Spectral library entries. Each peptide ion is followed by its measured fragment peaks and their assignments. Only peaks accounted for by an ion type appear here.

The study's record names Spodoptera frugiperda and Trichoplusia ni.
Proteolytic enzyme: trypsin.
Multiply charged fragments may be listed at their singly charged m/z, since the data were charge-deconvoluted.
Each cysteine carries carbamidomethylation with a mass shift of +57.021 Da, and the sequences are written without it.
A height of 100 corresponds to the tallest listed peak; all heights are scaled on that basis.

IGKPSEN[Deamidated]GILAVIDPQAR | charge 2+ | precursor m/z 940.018
157.096	1	int(PS-CO)
175.119	5	y1
185.091	2	int(PS)
186.124	16	int(GK)
226.119	1	int(PQ)
296.125	2	int(PSE-H2O)
299.209	2	b3
314.133	6	int(PSE)
429.161	7	int(PSEN[Deamidated])
454.242	5	y4-NH3
471.268	100	y4
586.297	5	y5
612.337	3	b6
699.380	8	y6
727.362	8	b7
798.444	9	y7
869.484	10	y8
897.465	2	b9
982.571	21	y9
1152.683	34	y11
1267.708	20	y12
1396.737	2	y13
1408.773	7	b14
1580.829	52	y15
Probability: 0.99